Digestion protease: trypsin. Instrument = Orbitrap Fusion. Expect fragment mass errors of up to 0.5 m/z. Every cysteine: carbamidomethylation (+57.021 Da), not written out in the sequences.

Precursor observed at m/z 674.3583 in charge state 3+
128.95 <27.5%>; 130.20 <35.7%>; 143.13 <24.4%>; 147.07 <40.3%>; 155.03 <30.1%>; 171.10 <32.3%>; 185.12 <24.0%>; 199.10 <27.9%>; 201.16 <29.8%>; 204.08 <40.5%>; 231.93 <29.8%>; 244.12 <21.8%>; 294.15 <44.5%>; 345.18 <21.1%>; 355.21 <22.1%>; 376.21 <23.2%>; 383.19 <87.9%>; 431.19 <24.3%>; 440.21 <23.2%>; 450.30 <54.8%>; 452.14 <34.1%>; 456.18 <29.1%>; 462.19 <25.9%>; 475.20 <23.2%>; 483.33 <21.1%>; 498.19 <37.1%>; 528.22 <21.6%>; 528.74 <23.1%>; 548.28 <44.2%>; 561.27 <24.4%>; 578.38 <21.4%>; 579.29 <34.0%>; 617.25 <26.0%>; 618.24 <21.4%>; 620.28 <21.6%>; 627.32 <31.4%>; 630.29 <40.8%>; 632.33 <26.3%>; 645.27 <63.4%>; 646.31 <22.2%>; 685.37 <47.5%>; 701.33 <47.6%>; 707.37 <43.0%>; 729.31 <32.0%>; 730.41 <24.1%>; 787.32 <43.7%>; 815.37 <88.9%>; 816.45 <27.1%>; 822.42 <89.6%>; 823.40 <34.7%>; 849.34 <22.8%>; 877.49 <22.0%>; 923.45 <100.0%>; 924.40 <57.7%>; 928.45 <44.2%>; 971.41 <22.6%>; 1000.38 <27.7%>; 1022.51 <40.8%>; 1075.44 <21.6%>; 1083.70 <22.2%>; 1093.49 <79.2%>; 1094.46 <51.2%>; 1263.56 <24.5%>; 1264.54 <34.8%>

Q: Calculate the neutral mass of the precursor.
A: A neutral mass of 2020.053 Da follows from (m/z − 1.00728) × 3.

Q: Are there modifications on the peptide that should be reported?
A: The answer is no.

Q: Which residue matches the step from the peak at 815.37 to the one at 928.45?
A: The step is 113.08; leucine or isoleucine (L/I) has residue mass 113.08 and matches it.

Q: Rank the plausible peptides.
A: PGLDDFLGIAVTDKEGVFK
Match confidence: 99%

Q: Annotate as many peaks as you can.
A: 147.07 y1+ | 294.15 y2+ | 450.30 y4+ | 579.29 y5+ | 707.37 y6+ | 822.42 y7+ | 923.45 y8+ | 462.19 y8++ | 1022.51 y9+ | 1093.49 y10+ | 1263.56 y12+ | 632.33 y12++ | 877.49 y16++ | 155.03 b2+ | 383.19 b4+ | 498.19 b5+ | 645.27 b6+ | 815.37 b8+ | 928.45 b9+ | 376.21 y3-NH3+ | 561.27 y5-H2O+ | 355.21 a4+ | 617.25 a6+ or y17-H2O+++ | 646.31 b6+ iso1 | 816.45 b8+ iso1 | 823.40 y7+ iso1 | 924.40 y8+ iso1 | 1094.46 y10+ iso1

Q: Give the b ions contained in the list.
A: b2, b4, b5, b6, b8 and b9.

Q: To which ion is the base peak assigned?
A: m/z 923.45 is identified as y8+, representing the last 8 residues (TDKEGVFK), charge 1+.

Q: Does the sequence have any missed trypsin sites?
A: 1, on the C-terminal side of K14.

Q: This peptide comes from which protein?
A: Uncharacterized protein (Tery_4957, Q10V53), residues 42 to 60.